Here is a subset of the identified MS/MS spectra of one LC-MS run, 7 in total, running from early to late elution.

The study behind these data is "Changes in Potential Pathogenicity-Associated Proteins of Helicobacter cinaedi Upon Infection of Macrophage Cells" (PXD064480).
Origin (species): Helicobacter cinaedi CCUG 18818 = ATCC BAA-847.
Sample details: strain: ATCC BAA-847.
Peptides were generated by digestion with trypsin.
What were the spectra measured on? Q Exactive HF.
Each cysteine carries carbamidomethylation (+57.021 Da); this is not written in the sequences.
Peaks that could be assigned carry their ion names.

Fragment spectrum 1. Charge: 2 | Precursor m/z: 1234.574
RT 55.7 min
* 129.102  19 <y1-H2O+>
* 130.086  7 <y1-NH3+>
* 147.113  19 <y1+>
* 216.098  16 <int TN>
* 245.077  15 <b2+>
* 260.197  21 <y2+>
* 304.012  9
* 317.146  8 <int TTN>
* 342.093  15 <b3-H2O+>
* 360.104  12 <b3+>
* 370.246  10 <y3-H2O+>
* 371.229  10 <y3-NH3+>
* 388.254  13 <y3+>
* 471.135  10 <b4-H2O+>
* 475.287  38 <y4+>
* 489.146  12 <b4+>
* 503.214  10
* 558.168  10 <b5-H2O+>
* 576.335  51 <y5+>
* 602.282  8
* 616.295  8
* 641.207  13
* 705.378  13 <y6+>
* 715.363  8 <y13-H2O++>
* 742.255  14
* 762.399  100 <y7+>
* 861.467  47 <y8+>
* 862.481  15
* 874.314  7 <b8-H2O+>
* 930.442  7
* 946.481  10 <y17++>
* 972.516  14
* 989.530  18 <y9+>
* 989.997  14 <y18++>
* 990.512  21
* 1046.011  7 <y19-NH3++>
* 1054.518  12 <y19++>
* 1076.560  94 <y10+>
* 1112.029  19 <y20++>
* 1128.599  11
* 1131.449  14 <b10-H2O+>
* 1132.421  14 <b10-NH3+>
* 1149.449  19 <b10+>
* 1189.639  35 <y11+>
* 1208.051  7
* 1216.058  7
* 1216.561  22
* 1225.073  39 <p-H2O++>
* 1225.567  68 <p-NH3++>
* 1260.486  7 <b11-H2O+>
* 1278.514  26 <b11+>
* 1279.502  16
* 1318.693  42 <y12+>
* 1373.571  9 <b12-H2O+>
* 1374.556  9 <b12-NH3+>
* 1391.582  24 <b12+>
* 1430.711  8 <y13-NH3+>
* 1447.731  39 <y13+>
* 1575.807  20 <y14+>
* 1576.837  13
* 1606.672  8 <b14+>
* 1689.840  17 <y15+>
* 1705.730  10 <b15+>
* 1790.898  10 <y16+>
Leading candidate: EDDESTTNKEEISQVGETSQIK selected as M+1, 0.99
Modifications: none | Organism: Helicobacter cinaedi

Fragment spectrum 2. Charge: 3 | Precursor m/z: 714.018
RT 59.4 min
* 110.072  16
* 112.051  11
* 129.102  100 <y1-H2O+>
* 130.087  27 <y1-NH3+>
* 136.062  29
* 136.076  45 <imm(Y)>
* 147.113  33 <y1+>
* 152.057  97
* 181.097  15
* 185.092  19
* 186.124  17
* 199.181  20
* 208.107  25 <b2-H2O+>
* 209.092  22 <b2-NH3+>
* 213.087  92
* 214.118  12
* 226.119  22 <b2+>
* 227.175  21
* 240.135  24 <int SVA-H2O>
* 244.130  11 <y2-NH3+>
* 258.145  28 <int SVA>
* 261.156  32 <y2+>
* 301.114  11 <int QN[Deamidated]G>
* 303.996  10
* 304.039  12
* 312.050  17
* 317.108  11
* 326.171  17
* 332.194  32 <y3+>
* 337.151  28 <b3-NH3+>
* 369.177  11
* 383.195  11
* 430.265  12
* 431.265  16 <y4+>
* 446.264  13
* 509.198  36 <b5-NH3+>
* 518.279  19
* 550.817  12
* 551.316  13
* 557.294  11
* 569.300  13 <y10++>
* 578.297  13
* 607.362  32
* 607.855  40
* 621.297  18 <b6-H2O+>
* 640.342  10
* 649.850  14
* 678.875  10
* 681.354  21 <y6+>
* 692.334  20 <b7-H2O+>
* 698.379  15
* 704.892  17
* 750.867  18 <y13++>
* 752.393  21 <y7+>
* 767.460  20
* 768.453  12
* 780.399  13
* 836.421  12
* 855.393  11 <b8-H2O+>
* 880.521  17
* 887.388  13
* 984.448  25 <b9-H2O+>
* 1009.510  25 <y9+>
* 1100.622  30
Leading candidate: QPQN[Deamidated]GIAYEKEQAYSVANK selected as M+1, 0.85 / QPQ[Deamidated]NGIAYEKEQAYSVANK selected as M+1, 0.05
Modifications: deamidation on N4 | Organism: Helicobacter cinaedi

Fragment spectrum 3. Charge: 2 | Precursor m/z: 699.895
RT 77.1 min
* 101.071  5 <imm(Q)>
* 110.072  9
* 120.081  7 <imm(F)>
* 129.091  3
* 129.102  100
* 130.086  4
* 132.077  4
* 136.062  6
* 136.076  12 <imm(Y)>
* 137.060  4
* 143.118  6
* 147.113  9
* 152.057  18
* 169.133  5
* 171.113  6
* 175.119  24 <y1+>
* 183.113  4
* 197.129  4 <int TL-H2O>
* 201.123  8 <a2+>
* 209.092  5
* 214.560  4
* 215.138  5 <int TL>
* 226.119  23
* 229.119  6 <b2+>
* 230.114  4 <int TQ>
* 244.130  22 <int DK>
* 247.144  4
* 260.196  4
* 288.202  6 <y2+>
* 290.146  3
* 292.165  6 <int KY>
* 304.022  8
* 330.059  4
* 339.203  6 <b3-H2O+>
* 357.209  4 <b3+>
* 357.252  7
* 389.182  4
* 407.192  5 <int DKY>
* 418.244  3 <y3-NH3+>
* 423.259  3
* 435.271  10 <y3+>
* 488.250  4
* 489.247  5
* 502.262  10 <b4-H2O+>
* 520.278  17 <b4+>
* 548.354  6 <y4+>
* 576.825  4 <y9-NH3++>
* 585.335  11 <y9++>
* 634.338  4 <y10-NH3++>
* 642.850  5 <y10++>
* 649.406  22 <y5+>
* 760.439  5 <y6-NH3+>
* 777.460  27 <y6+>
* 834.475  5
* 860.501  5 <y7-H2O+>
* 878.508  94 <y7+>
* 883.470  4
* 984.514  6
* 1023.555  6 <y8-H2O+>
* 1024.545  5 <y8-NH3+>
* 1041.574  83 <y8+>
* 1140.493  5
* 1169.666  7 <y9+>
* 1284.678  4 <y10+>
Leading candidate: LDKYTQTLFIR selected as M+1, 0.99
Modifications: none | Organism: Helicobacter cinaedi

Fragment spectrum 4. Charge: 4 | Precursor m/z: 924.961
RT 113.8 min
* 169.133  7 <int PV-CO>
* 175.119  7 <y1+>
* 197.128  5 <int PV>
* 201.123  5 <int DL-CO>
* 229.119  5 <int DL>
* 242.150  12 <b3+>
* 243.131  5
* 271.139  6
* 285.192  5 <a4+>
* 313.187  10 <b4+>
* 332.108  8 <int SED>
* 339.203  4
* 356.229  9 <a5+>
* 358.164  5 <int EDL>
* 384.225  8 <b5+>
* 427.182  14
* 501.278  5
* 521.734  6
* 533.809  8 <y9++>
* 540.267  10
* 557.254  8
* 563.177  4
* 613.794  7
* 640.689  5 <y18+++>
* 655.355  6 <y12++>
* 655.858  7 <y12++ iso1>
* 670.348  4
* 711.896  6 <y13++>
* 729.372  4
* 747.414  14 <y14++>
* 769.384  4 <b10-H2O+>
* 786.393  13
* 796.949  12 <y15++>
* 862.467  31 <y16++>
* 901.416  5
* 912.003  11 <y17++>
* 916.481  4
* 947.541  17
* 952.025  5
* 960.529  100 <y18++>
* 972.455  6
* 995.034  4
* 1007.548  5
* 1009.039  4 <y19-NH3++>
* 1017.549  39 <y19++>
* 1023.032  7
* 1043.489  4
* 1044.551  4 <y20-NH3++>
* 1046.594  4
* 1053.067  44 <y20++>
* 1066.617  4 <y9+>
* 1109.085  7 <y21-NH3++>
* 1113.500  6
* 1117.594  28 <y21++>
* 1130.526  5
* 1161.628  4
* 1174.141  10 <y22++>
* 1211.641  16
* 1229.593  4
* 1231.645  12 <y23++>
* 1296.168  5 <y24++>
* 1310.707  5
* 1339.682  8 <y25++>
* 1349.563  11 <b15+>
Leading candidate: AGIAASTGSACASEDLEANPVMVAIGADRELAHTAIR selected as M+1, 0.99
Modifications: only the fixed ones | Organism: Helicobacter cinaedi

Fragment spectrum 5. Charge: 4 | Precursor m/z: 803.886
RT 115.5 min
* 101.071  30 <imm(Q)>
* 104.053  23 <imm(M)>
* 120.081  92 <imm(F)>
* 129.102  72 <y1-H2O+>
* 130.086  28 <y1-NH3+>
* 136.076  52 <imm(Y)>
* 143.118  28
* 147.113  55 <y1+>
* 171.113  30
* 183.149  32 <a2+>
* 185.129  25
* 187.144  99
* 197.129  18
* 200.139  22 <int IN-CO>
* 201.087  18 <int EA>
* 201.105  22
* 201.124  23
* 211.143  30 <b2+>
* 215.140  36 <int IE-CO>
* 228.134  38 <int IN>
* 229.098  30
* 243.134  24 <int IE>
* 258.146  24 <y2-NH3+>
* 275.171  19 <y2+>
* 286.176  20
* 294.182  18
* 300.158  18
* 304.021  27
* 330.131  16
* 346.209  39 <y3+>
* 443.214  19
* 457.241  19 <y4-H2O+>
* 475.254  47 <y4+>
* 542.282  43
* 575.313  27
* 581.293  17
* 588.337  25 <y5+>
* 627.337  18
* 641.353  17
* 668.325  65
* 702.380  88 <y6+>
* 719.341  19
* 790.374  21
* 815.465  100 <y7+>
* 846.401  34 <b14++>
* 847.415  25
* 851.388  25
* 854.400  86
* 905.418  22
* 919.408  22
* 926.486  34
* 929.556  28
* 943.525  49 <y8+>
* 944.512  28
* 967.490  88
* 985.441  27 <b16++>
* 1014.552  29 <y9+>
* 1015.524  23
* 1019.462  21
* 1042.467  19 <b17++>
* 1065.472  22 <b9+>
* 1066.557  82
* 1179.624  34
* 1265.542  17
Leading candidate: LPMFNADEFPRFPEYDNNAQINIEAQK selected as M+1, 0.98
Modifications: none | Organism: Helicobacter cinaedi

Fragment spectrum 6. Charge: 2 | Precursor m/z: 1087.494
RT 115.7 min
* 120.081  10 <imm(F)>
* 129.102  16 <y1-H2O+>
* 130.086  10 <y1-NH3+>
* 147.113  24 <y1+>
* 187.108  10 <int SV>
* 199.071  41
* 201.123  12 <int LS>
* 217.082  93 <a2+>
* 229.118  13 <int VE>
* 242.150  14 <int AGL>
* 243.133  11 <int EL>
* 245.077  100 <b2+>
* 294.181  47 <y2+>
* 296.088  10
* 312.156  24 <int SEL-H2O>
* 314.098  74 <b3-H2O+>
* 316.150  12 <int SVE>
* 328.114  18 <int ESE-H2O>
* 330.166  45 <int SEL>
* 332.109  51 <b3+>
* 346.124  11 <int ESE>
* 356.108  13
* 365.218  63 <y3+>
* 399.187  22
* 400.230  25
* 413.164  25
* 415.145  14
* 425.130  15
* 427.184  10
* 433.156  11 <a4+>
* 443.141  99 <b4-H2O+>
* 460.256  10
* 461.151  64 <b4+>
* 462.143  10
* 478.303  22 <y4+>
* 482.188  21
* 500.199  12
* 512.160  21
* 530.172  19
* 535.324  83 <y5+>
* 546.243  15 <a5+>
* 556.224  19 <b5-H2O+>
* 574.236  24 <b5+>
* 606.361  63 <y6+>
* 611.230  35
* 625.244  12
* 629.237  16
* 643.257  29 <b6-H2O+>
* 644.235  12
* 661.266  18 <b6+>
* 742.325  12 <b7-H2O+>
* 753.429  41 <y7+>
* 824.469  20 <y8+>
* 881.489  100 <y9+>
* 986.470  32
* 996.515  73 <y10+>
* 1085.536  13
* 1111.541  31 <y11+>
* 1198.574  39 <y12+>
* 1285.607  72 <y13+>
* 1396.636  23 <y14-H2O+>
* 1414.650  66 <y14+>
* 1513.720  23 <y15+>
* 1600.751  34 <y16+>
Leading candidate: DESELSVESSDN[Deamidated]GAFAGLAFK, 0.99
Modifications: deamidation on N12 | Organism: Helicobacter cinaedi

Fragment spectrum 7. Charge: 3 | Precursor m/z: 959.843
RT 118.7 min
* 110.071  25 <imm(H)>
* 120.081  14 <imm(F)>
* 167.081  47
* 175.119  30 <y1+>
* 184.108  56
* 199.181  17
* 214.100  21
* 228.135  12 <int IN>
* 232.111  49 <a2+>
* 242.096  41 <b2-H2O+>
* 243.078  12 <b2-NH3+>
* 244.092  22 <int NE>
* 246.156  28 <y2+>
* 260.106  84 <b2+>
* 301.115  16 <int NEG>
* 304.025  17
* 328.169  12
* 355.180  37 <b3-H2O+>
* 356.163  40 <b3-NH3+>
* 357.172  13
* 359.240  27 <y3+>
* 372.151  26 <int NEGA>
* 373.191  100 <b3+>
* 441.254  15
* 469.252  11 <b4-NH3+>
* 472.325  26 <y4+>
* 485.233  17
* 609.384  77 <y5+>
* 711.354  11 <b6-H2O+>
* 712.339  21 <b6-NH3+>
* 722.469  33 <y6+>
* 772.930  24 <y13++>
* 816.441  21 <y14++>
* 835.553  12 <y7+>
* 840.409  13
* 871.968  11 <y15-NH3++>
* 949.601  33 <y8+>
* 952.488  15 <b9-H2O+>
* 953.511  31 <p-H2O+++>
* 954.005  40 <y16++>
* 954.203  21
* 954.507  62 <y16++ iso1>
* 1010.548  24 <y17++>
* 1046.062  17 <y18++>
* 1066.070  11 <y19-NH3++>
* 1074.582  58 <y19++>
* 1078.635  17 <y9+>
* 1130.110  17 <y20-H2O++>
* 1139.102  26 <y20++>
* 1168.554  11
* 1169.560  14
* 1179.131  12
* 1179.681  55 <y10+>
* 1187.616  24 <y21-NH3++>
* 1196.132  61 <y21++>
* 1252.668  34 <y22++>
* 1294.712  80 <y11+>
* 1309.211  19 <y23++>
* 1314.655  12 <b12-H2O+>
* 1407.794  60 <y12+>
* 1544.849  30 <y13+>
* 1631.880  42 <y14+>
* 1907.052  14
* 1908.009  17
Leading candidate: QMLINEGAIFQSHLDTENLIHLIAR selected as M+1, 0.99
Modifications: none | Organism: Helicobacter cinaedi